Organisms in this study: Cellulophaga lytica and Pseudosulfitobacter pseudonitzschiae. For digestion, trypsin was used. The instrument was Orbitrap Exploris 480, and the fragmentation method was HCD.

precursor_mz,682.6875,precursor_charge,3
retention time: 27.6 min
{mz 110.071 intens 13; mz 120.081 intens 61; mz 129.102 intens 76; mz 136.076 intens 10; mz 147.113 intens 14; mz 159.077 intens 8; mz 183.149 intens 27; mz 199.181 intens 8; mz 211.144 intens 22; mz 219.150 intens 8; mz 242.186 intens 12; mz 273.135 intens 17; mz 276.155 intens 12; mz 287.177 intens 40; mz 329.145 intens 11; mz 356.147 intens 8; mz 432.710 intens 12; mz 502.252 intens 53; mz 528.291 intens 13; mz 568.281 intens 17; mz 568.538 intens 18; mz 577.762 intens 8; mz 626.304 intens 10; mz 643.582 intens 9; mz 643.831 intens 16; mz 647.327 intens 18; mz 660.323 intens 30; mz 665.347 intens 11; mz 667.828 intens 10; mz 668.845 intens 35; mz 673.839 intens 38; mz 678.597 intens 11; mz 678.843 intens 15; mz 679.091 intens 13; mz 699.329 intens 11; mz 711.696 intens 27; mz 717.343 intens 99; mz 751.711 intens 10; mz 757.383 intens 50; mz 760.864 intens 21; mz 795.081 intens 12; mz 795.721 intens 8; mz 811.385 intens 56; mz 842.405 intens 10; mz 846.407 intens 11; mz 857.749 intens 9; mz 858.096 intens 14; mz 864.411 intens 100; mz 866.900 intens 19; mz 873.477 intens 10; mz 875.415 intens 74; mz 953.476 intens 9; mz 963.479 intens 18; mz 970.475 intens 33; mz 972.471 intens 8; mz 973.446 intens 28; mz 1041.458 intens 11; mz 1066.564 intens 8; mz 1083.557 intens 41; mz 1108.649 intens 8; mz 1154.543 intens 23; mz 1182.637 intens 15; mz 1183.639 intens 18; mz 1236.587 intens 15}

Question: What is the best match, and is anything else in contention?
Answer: LKTPQSADELVFGGTPEEK
Confidence: 99%
Competing matches: none found

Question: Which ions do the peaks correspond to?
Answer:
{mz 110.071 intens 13 ?; mz 120.081 intens 61 imm F; mz 129.102 intens 76 y1-H2O; mz 136.076 intens 10 ?; mz 147.113 intens 14 y1; mz 159.077 intens 8 ?; mz 183.149 intens 27 ?; mz 199.181 intens 8 ?; mz 211.144 intens 22 ?; mz 219.150 intens 8 ?; mz 242.186 intens 12 b2; mz 273.135 intens 17 ?; mz 276.155 intens 12 y2; mz 287.177 intens 40 ?; mz 329.145 intens 11 ?; mz 356.147 intens 8 PEE internal; mz 432.710 intens 12 y8^2; mz 502.252 intens 53 y4; mz 528.291 intens 13 ?; mz 568.281 intens 17 ?; mz 568.538 intens 18 ?; mz 577.762 intens 8 ?; mz 626.304 intens 10 ?; mz 643.582 intens 9 ?; mz 643.831 intens 16 ?; mz 647.327 intens 18 ?; mz 660.323 intens 30 y6; mz 665.347 intens 11 ?; mz 667.828 intens 10 ?; mz 668.845 intens 35 ?; mz 673.839 intens 38 ?; mz 678.597 intens 11 ?; mz 678.843 intens 15 ?; mz 679.091 intens 13 ?; mz 699.329 intens 11 y7-H2O; mz 711.696 intens 27 ?; mz 717.343 intens 99 y7; mz 751.711 intens 10 ?; mz 757.383 intens 50 ?; mz 760.864 intens 21 ?; mz 795.081 intens 12 ?; mz 795.721 intens 8 ?; mz 811.385 intens 56 ?; mz 842.405 intens 10 ?; mz 846.407 intens 11 y8-H2O; mz 857.749 intens 9 ?; mz 858.096 intens 14 ?; mz 864.411 intens 100 y8; mz 866.900 intens 19 ?; mz 873.477 intens 10 ?; mz 875.415 intens 74 ?; mz 953.476 intens 9 ?; mz 963.479 intens 18 y9; mz 970.475 intens 33 b9; mz 972.471 intens 8 ?; mz 973.446 intens 28 ?; mz 1041.458 intens 11 ?; mz 1066.564 intens 8 ?; mz 1083.557 intens 41 b10; mz 1108.649 intens 8 ?; mz 1154.543 intens 23 ?; mz 1182.637 intens 15 b11; mz 1183.639 intens 18 b11 isotope; mz 1236.587 intens 15 ?}